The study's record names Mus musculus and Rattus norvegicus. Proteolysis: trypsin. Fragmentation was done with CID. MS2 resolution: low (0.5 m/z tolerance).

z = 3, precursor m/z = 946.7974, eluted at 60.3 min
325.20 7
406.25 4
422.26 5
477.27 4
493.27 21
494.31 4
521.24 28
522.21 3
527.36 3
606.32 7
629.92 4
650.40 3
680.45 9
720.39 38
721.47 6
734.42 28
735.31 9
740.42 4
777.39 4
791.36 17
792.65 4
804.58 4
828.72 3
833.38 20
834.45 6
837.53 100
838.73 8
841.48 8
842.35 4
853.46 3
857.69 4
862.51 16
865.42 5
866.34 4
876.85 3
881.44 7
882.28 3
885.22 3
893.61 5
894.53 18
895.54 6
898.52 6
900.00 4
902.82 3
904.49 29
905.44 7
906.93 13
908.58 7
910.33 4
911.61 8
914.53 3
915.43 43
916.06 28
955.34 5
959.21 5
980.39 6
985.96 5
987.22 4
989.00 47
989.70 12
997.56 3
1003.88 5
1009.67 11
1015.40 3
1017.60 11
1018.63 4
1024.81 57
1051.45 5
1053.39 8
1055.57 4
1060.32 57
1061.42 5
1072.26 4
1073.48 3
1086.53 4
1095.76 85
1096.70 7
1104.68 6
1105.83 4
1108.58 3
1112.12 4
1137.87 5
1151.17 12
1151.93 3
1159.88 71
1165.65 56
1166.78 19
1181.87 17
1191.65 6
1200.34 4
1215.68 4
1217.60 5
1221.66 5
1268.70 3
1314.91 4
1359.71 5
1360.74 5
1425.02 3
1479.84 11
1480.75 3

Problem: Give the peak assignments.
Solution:
- 325.20: b4
- 406.25: y3
- 422.26: b5
- 477.27: y4
- 493.27: a6
- 521.24: b6
- 522.21: b6 iso1
- 606.32: y5
- 680.45: y13(2+)
- 720.39: b8
- 721.47: b8 iso1
- 734.42: y6
- 735.31: y6 iso1
- 740.42: b15(2+)
- 791.36: b9
- 833.38: y7
- 837.53: y16(2+)
- 862.51: b10
- 904.49: y8
- 905.44: y8 iso1
- 906.93: y17-NH3(2+) or y17-H2O(2+)
- 911.61: b19(2+)
- 915.43: y17(2+)
- 989.00: y18(2+)
- 1009.67: b11
- 1017.60: y9
- 1018.63: y9 iso1
- 1024.81: y19(2+)
- 1060.32: y20(2+)
- 1095.76: y21(2+)
- 1104.68: y10
- 1105.83: y10 iso1
- 1159.88: y22(2+)
- 1165.65: b12
- 1166.78: b12 iso1
- 1181.87: b24(2+)
- 1191.65: y11
- 1359.71: y13
- 1360.74: y13 iso1
- 1479.84: b15
- 1480.75: b15 iso1

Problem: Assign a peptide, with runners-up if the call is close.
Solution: [-17.0265]-QVGGPVQAAAFRPGC[+57.0215]PASSLAVQEAAC[+57.0215]R, probability 99%

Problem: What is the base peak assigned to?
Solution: m/z 837.53 corresponds to y16(2+), i.e. the last 16 residues (PGCPASSLAVQEAACR), charge 2+.

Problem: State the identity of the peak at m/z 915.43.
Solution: m/z 915.43, ion y17(2+), the last 17 residues (RPGCPASSLAVQEAACR), charge 2+.

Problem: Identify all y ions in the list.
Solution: y3, y4, y5, y6, y7, y8, y9, y10, y11, y13, y16, y17, y18, y19, y20, y21 and y22.